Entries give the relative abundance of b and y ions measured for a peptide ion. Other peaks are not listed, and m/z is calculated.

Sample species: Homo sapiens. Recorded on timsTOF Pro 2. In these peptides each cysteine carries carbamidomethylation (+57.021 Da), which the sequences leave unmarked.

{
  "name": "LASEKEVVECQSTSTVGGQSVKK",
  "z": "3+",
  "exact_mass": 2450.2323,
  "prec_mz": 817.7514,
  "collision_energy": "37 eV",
  "peakList": [[1548.721, 42, "b(14)"], [1360.641, 30, "b(12)"], [1178.638, 50, "y(12)"], [1091.605, 39, "y(11)"], [1090.547, 32, "y(20)^2+"], [1026.026, 44, "y(19)^2+"], [990.558, 55, "y(10)"], [985.520, 30, "b(9)"], [931.944, 70, "b(18)^2+"], [903.526, 53, "y(9)"], [897.457, 62, "y(17)^2+"], [856.477, 22, "b(8)"], [802.478, 58, "y(8)"], [757.409, 27, "b(7)"], [703.410, 57, "y(7)"], [680.824, 100, "b(12)^2+"], [658.341, 52, "b(6)"], [589.822, 66, "y(12)^2+"], [495.783, 30, "y(10)^2+"], [493.264, 74, "b(9)^2+"]]
}

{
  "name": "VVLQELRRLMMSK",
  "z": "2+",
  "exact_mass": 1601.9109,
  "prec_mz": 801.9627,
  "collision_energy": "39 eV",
  "peakList": [[1291.697, 23, "y(10)"], [921.512, 9, "y(7)"], [838.515, 100, "b(7)"], [765.411, 42, "y(6)"], [609.310, 62, "y(5)"], [569.329, 42, "b(5)"], [365.185, 77, "y(3)"], [234.145, 84, "y(2)"]]
}

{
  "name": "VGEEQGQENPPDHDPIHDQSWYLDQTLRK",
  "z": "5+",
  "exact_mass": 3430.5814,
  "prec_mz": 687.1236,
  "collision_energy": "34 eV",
  "peakList": [[1288.120, 31, "y(21)^2+"], [1231.098, 35, "y(20)^2+"], [1105.473, 49, "b(20)^2+"], [1036.579, 19, "y(8)"], [971.406, 12, "b(9)"], [950.489, 62, "y(15)^2+"], [873.515, 39, "y(7)"], [845.421, 46, "y(13)^2+"], [760.431, 89, "y(6)"], [728.321, 26, "b(7)"], [655.349, 32, "y(10)^2+"], [645.404, 66, "y(5)"], [600.262, 34, "b(6)"], [543.241, 100, "b(5)"], [517.346, 31, "y(4)"], [416.298, 14, "y(3)"], [323.206, 80, "y(5)^2+"], [286.140, 66, "b(3)"]]
}

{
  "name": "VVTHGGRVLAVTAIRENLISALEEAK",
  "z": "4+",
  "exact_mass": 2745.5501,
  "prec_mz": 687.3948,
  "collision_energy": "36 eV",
  "peakList": [[1374.822, 16, "b(14)"], [1265.211, 23, "b(24)^2+"], [1261.738, 12, "b(13)"], [1216.642, 18, "y(11)"], [1200.690, 53, "b(23)^2+"], [1136.168, 35, "b(22)^2+"], [1079.626, 79, "b(21)^2+"], [1044.108, 32, "b(20)^2+"], [1020.589, 31, "y(19)^2+"], [1000.592, 61, "b(19)^2+"], [990.584, 35, "b(10)"], [973.556, 24, "y(9)"], [971.054, 33, "y(18)^2+"], [944.050, 27, "b(18)^2+"], [919.547, 23, "b(9)"], [914.512, 26, "y(17)^2+"], [887.508, 29, "b(17)^2+"], [878.994, 44, "y(16)^2+"], [860.472, 33, "y(8)"], [830.486, 50, "b(16)^2+"], [829.460, 87, "y(15)^2+"], [806.463, 31, "b(8)"], [778.936, 31, "y(14)^2+"], [765.965, 61, "b(15)^2+"], [747.388, 77, "y(7)"], [743.417, 11, "y(13)^2+"], [707.395, 28, "b(7)"], [687.914, 100, "b(14)^2+"], [686.875, 45, "y(12)^2+"], [660.356, 25, "y(6)"], [631.372, 17, "b(13)^2+"], [595.854, 40, "b(12)^2+"], [589.319, 10, "y(5)"], [545.330, 28, "b(11)^2+"], [495.796, 26, "b(10)^2+"], [494.272, 22, "b(5)"], [487.282, 36, "y(9)^2+"], [476.235, 16, "y(4)"], [460.277, 25, "b(9)^2+"], [437.251, 24, "b(4)"], [403.735, 54, "b(8)^2+"], [354.201, 35, "b(7)^2+"], [347.193, 63, "y(3)"], [300.192, 52, "b(3)"], [218.150, 24, "y(2)"]]
}